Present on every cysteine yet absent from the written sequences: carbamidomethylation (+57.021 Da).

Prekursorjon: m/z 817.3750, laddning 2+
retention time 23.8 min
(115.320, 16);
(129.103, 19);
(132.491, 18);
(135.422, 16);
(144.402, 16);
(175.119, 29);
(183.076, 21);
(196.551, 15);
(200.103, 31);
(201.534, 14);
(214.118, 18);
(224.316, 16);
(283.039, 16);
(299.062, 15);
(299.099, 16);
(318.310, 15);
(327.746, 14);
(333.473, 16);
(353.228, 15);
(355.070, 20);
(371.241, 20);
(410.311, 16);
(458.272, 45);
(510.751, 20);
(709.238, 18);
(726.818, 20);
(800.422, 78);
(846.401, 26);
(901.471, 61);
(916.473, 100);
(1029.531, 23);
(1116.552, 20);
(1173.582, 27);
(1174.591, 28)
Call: SGGDGSGSQTGGEVSPVR
Certainty: fairly high, 90%
Modifications: none
Share of listed intensity explained: 42%
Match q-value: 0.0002
From protein: Immunoglobulin superfamily, member 8 (igsf8, A0A671Y7N6)
Residues: 194-211
Measured neutral mass: 1632.735 Da
Ion assignments: 175.119: y1, 299.099: b4-H2O, 353.228: y3-H2O, 371.241: y3, 458.272: y4, 800.422: y8, 901.471: y9, 1029.531: y10, 1116.552: y11, 1173.582: y12, 1174.591: y12 isotope

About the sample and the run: Organism: Sparus aurata. The proteins had been digested by trypsin. Instrument | Q Exactive.